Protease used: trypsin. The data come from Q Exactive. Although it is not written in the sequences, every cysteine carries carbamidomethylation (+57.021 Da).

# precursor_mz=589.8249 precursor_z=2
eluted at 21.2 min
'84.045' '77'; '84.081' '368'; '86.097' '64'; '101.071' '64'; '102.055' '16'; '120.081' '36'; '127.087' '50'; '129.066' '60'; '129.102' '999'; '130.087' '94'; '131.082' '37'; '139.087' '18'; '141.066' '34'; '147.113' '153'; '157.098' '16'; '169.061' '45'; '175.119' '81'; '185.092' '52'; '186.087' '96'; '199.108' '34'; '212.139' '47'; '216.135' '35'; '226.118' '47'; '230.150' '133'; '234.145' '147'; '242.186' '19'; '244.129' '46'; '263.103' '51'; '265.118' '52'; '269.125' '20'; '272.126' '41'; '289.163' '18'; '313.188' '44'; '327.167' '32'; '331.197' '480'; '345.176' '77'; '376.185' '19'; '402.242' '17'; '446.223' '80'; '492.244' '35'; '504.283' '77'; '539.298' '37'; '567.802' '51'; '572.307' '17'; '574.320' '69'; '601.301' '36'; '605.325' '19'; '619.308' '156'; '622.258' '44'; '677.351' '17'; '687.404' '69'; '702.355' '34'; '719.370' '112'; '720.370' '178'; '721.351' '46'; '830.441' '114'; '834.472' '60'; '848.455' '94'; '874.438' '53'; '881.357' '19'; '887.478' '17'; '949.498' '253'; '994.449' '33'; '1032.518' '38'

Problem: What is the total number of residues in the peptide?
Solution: It has 10 residues.

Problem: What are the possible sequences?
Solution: TKDFLKDPSK [99%]

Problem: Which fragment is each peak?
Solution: 147.113 y1, 234.145 y2, 331.197 y3, 446.223 y4, 574.320 y5, 687.404 y6, 834.472 y7, 949.498 y8, 539.298 y9++, 230.150 b2, 345.176 b3, 492.244 b4, 605.325 b5, 848.455 b7, 129.102 y1-H2O, 130.087 y1-NH3, 216.135 y2-H2O, 313.188 y3-H2O, 212.139 b2-H2O, 327.167 b3-H2O, 830.441 b7-H2O, 157.098 int. PS-CO, 185.092 int. PS, 242.186 int. LK, 244.129 int. KD, 263.103 int. DF, 376.185 int. DFL, 504.283 int. KDFL, 84.081 imm K-NH3, 86.097 imm L/I, 120.081 imm F